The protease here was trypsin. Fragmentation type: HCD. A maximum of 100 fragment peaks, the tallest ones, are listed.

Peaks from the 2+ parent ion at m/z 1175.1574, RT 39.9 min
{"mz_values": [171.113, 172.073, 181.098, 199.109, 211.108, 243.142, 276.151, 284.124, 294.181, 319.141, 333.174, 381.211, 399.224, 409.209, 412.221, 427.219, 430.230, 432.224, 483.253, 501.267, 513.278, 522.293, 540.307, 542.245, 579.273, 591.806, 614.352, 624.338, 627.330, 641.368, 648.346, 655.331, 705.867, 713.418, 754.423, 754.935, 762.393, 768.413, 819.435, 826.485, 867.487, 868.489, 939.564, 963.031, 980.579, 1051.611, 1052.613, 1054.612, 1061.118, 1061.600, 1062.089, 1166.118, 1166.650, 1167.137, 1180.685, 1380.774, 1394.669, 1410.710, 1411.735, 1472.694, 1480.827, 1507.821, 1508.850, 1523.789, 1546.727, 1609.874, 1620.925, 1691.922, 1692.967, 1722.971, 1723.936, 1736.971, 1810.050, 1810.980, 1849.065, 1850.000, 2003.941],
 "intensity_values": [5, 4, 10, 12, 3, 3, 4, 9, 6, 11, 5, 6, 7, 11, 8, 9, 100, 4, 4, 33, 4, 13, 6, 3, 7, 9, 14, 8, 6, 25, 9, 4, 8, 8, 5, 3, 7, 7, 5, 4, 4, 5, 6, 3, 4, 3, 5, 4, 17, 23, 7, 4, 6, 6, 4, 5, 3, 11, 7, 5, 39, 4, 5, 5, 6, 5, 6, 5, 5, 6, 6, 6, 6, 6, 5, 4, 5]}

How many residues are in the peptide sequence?
It has 22 residues.

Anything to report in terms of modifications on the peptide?
Yes, this peptide has acetylation on the N-terminus.

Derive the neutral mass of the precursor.
M = (m/z − 1.00728) × 2 = 2348.300 Da.

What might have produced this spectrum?
- (+42.01)-SVPTLSNKPETVDLLVLAPGEK (confident)

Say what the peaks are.
171.113 -> internal PT-CO, 181.098 -> internal PT-H2O, 199.109 -> internal PT, 211.108 -> b2-H2O, 276.151 -> y2, 284.124 -> internal PGE, 333.174 -> y3, 399.224 -> a4, 409.209 -> b4-H2O, 412.221 -> y4-H2O, 427.219 -> b4, 430.230 -> y4, 483.253 -> y5-H2O, 501.267 -> y5, 522.293 -> b5-H2O, 540.307 -> b5, 542.245 -> internal PETVD, 614.352 -> y6, 627.330 -> b6, 648.346 -> b12(2+), 655.331 -> internal PETVDL, 705.867 -> b13(2+), 713.418 -> y7, 762.393 -> b14(2+), 868.489 -> b16(2+), 1054.612 -> y10, 1166.650 -> parent-NH3(2+), 1410.710 -> b13, 1480.827 -> y14, 1523.789 -> b14, 1722.971 -> y16, 1849.065 -> b17

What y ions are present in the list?
y2, y3, y4, y5, y6, y7, y10, y14 and y16.

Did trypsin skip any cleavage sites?
None were missed.

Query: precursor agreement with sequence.
With a calculated m/z of 1175.1492, the error comes to +7.0 ppm.

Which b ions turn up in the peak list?
b4, b5, b6, b12, b13, b14, b16 and b17.